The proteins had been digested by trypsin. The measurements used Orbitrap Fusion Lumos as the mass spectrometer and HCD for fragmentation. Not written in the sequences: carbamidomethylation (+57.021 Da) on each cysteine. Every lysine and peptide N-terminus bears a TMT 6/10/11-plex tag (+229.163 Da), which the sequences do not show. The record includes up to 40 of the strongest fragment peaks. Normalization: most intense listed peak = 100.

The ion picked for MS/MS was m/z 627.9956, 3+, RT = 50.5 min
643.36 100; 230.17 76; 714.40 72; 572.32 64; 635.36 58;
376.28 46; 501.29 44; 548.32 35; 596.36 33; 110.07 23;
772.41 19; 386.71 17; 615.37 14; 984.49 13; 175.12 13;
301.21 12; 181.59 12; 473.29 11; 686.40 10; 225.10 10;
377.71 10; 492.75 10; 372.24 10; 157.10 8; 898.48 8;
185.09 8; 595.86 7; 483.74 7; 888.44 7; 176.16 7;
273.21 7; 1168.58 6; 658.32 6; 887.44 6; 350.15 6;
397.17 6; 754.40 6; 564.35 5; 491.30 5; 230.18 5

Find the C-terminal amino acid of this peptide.
Lysine, written K.

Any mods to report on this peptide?
The answer is no.

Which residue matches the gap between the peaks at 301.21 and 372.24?
Observed difference: 71.03. Matching residue: alanine (A). Residue mass: 71.04.

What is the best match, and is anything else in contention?
AAEAAAPSPDHSGDK, probability 0.99

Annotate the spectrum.
376.28 y1, 491.30 y2, 548.32 y3, 635.36 y4, 772.41 y5, 386.71 y5++, 887.44 y6, 984.49 y7, 492.75 y7++, 1168.58 y9, 301.21 b1, 372.24 b2, 501.29 b3, 572.32 b4, 643.36 b5, 714.40 b6, 898.48 b8, 754.40 y5-H2O, 377.71 y5-H2O++, 483.74 y7-H2O++, 273.21 a1, 473.29 a3, 615.37 a5, 686.40 a6, 157.10 internal PS-CO, 185.09 internal PS, 225.10 internal HS, 350.15 internal PDH, 397.17 internal PSPD, 110.07 immonium H, 230.17 tag ion